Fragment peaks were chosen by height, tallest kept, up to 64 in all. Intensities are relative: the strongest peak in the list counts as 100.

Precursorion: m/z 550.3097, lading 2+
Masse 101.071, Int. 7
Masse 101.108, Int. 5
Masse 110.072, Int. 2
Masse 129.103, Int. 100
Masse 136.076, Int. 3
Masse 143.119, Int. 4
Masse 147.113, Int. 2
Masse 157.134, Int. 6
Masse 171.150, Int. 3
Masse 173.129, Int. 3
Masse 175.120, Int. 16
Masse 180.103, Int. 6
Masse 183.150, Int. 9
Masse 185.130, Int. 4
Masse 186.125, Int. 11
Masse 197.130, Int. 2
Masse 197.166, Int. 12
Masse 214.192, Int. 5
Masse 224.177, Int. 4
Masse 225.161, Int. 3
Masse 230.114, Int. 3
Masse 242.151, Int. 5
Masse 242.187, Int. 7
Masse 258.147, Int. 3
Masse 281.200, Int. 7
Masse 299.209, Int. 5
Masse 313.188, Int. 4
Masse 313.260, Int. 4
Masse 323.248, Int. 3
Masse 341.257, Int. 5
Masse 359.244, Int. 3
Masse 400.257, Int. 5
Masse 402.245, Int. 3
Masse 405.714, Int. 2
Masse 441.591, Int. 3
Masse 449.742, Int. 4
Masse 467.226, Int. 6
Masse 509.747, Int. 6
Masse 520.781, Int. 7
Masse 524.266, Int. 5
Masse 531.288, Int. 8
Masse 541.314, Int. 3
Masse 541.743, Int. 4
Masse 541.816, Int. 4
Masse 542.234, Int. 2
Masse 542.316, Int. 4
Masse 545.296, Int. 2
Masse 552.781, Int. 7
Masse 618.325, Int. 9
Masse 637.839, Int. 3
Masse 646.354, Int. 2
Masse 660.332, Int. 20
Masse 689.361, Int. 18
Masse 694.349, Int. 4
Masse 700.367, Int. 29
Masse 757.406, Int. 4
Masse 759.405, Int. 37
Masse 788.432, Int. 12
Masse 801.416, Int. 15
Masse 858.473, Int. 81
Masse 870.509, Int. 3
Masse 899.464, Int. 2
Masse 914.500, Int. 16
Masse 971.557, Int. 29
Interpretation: GKLTPEDIAR
Probability correct: 0.99
Next best: none close
Molecular formula: C47H82N14O16
Monoisotopic mass: 1098.6033 Da
Precursor error: +1.4 ppm
Neutral mass: 1098.605 Da
Cleavage: one end was not made by the enzyme
Fragment ions:
| m/z | ion |
|---|---|
| 175.120 | y1 |
| 359.244 | y3 |
| 700.367 | y6 |
| 801.416 | y7 |
| 914.500 | y8 |
| 186.125 | b2 |
| 299.209 | b3 |
| 400.257 | b4 |
| 281.200 | b3-H2O |
| 101.108 | immonium K |

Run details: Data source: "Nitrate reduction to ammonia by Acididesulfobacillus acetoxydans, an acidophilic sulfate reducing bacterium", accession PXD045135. The sample material stems from Acididesulfobacillus acetoxydans. Conditions of this sample: strain: DSM 29876; material: cells; medium: anoxic basal medium with glycerol and yeast extract; time: mid-exponential phase; treatment: nitrate as electron acceptor (20 mM nitrate). Digestion protease: trypsin. Instrument: Orbitrap Exploris 480 (fragmentation by HCD).